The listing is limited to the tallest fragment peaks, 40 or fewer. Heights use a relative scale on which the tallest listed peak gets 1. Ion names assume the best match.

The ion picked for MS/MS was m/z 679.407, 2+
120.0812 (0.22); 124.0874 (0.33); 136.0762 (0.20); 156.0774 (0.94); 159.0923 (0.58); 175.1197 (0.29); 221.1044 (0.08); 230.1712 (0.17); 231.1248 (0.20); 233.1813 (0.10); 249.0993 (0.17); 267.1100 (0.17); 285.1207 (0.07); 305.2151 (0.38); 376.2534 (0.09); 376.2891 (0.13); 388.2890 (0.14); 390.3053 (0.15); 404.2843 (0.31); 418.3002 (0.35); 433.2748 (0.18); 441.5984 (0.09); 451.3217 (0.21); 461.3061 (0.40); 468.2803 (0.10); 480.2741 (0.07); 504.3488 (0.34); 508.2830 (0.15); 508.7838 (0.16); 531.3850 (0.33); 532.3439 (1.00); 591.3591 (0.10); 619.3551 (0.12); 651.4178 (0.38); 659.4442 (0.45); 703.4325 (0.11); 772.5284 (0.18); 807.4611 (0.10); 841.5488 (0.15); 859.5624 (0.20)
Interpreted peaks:
- 156.08: y1
- 659.44: b3
- 305.22: tag ion
- 418.30: b1
- 531.39: b2
- 859.56: b5
- 772.53: b4
- 267.11: y2-18
- 841.55: b5-18
- 390.31: a1
- 285.12: y2
Leading candidate: (tmtpro)-ILQLSLTEH
Match confidence: 0.99
Also possible: -
Intensity explained: 34%
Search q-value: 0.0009
Species: Mus musculus
Neutral mass: 1356.799 Da

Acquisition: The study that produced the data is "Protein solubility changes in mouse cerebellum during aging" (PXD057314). The sample analysed here came from Mus musculus. Tissue fractions separated on short gels, in-gel trypsin digestion, TMT 18-plex labelling, pooling, basic pH RP offline fractionation, then nano C18 RP LC-MS/MS (90 min) on Orbitrap Exploris 480 in data-dependent HCD mode. Proteins were subjected to digestion with trypsin. Acquisition details: instrument Orbitrap Exploris 480, fragmentation HCD.